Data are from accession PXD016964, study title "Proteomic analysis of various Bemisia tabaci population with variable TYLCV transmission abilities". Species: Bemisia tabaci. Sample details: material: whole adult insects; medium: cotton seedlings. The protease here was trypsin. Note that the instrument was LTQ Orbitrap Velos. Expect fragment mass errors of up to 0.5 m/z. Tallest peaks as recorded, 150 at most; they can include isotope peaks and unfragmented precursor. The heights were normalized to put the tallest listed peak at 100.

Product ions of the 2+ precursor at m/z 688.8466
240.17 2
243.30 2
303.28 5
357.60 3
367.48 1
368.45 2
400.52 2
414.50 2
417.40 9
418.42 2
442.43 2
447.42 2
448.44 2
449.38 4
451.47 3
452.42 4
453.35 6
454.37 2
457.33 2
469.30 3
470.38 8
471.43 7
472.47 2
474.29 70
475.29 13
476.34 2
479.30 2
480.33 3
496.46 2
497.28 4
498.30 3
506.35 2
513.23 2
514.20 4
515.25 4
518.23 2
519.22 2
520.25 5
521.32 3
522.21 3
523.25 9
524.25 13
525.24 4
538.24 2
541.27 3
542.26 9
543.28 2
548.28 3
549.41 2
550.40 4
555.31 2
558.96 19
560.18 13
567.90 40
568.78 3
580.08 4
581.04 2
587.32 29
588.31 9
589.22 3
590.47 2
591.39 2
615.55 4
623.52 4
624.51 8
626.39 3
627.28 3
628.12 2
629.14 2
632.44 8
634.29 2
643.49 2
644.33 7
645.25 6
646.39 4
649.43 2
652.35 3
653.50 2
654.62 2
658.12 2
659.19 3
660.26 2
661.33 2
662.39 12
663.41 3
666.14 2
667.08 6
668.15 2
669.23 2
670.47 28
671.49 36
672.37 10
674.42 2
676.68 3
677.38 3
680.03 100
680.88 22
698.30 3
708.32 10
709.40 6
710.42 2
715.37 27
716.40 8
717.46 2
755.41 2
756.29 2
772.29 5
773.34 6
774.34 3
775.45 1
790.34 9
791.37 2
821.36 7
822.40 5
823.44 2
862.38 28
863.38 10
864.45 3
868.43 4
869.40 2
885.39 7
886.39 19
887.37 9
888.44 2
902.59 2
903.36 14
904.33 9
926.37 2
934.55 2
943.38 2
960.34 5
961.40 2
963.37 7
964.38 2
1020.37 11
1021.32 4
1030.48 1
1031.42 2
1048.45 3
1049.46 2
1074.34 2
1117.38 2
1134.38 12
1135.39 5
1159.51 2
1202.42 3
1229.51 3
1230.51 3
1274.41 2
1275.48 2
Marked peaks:
- y2 +QR, 303.28
- y3 +N, 417.40
- y4 +G, 474.29
- y5 +I, 587.32
- y6 +Q, 715.37
- y7 +F, 862.38
- y9 +GT, 1020.37
- y10 +N, 1134.38
- y10(2+), 567.90
- b5, 515.25
- b6 +F, 662.39
- b7 +Q, 790.34
- b8 +I, 903.36
- b9 +G, 960.34
- b11 +NQ, 1202.42
- y6-NH3, 698.30
- y10-H2O(2+), 558.96
- b5-H2O, 497.28
- b6-H2O, 644.33
- b7-H2O, 772.29
- b7-NH3, 773.34
- b8-H2O, 885.39
- b8-NH3, 886.39
- b9-NH3, 943.38
- p-H2O(2+), 680.03
- y3+i, 418.42
- y4+i, 475.29
- y5+i, 588.31
- b6+i, 663.41
- y6+i, 716.40
- b7-NH3+i, 774.34
- b7+i, 791.37
- y7+i, 863.38
- b8-NH3+i, 887.37
- b8+i, 904.33
- b9+i, 961.40
- y9+i, 1021.32
- y10+i, 1135.39
Candidate: IENGTFQIGNQR
Match probability: 0.99
Runners-up: none in contention
PTMs: none | Elemental formula: C58H93N19O20 | Monoisotopic mass: 1375.6844 Da | Error: -4.2 ppm | Explained intensity: 54% | Protein: Aldose 1-epimerase (BEMITA_LOCUS14088, A0A9P0CAP1) | Residues: 116-127 | Species: Bemisia tabaci